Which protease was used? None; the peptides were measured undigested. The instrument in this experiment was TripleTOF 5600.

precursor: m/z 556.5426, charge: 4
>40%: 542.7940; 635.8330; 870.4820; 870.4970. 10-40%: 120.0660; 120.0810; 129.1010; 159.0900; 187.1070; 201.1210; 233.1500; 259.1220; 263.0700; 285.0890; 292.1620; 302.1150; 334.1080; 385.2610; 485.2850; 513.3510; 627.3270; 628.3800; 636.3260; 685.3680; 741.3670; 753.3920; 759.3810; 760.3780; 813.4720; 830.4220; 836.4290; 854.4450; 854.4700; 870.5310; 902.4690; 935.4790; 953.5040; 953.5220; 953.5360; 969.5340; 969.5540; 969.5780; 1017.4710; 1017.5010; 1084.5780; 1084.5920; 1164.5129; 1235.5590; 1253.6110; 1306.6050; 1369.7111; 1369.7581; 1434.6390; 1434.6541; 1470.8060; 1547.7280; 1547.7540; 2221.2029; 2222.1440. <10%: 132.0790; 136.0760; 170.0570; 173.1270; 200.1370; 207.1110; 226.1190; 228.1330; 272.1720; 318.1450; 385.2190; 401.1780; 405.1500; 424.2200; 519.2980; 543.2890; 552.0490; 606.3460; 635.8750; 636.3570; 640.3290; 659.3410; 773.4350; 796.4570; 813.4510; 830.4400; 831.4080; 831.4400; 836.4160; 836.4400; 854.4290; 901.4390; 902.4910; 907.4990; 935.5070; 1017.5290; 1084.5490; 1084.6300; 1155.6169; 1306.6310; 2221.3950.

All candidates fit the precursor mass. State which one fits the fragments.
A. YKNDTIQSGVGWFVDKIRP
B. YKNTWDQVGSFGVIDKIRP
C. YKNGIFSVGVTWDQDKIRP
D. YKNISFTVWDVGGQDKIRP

Answer: D, YKNISFTVWDVGGQDKIRP. Count of matched b and y ions: 5 for A, 5 for B, 5 for C and 21 for D.

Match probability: 99%
Peak labels: y2 (272.1720) | y3 (385.2610) | y4 (513.3510) | y5 (628.3800) | y7 (813.4510) | y8 (870.4820) | y9 (969.5540) | y9 2+ (485.2850) | y10 (1084.5780) | y10 2+ (542.7940) | y11 2+ (635.8330) | y11 3+ (424.2200) | y12 (1369.7111) | y12 2+ (685.3680) | y13 (1470.8060) | b2 (292.1620) | b4 (519.2980) | b5 (606.3460) | b6 (753.3920) | b7 (854.4450) | b8 (953.5040) | y7-NH3 (796.4570) | y11-NH3 (1253.6110) | y11-NH3 2+ (627.3270) | b7-H2O (836.4290) | b8-H2O (935.5070) | precursor-H2O 4+ (552.0490) | int. IS-CO (173.1270) | int. NI-CO (200.1370) | int. IS (201.1210) | int. NI (228.1330) | int. WD (302.1150) | int. VWD (401.1780) | imm F (120.0810) | imm Y (136.0760) | imm W (159.0900) | y10 2+ iso1 (543.2890) | y11 2+ iso1 (636.3260)